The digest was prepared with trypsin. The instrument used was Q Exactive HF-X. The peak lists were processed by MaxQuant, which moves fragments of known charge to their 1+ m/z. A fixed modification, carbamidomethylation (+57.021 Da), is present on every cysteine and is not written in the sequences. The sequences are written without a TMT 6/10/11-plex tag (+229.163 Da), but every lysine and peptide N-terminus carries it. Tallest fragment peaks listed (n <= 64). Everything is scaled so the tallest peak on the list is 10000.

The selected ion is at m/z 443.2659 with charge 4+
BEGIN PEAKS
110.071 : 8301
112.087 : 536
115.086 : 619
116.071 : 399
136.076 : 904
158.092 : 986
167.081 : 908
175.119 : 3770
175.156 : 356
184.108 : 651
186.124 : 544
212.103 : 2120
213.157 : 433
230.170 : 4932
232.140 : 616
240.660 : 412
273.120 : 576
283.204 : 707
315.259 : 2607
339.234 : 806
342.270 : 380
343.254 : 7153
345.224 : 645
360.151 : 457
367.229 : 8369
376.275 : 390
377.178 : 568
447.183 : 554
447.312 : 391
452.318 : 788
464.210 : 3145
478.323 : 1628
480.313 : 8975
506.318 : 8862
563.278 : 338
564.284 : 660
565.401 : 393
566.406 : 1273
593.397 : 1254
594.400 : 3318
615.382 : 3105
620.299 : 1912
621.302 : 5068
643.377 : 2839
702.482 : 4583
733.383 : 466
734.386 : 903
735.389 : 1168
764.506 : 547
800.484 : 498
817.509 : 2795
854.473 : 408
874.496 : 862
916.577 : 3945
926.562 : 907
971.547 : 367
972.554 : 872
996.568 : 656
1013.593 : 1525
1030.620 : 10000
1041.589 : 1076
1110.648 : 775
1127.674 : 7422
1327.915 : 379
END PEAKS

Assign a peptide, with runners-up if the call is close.
IYHPNVDKLGR (almost certain, 99%)

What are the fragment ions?
1030.620,y7
506.318,b2
110.071,imm. H
1127.674,y8
343.254,b1
230.170,whole tag
702.482,y4
916.577,y6
175.119,y1
615.382,a3
643.377,b3
817.509,y5
315.259,a1
212.103,internal PN
478.323,a2
1013.593,y7-NH3
158.092,y1-NH3
136.076,imm. Y
1110.648,y8-NH3
184.108,internal PN-CO
345.224,y3
232.140,y2
112.087,imm. R-NH3
800.484,y5-NH3
854.473,b5